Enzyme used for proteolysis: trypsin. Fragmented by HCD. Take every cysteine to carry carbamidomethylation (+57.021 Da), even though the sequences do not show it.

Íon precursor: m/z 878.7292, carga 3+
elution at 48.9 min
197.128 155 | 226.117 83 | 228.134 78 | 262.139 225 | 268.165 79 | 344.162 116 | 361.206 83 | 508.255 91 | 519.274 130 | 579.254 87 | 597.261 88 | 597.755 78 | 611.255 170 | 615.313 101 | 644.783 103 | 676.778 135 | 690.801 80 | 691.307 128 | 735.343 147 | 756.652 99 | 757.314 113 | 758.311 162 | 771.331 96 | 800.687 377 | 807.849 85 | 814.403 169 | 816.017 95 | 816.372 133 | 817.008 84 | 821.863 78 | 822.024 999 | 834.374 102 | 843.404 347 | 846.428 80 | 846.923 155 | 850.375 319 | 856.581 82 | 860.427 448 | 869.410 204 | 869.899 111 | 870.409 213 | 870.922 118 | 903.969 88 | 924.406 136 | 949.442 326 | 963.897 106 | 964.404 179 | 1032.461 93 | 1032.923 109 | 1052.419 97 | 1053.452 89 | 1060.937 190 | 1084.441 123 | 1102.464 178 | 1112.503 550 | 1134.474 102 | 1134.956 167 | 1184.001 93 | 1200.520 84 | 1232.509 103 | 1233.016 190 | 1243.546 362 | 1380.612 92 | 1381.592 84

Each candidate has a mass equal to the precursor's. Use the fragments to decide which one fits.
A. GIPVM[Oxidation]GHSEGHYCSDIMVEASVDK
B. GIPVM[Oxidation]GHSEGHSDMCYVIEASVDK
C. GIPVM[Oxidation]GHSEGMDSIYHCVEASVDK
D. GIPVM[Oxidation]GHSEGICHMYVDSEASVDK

GIPVM[Oxidation]GHSEGICHMYVDSEASVDK (D). Tally of matched b and y ions: 11 for A, 11 for B, 12 for C and 18 for D.

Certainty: confident
Annotated peaks: 262.139: y2, 268.165: b3, 344.162: internal-PVM[Oxidation], 361.206: y3, 519.274: y5, 690.801: y12^2+, 691.307: y12^2+ isotope, 735.343: y7, 822.024: y22^3+, 834.374: b15-H2O^2+, 850.375: y8, 924.406: b9, 949.442: y9, 963.897: y17^2+, 964.404: y17^2+ isotope, 1032.461: y18^2+, 1052.419: y19-NH3^2+, 1060.937: y19^2+, 1102.464: y20-CH4SO^2+, 1112.503: y10, 1134.474: y20^2+, 1184.001: y21^2+, 1200.520: y22-CH4SO^2+, 1232.509: y22^2+, 1233.016: y22^2+ isotope, 1243.546: y11, 1380.612: y12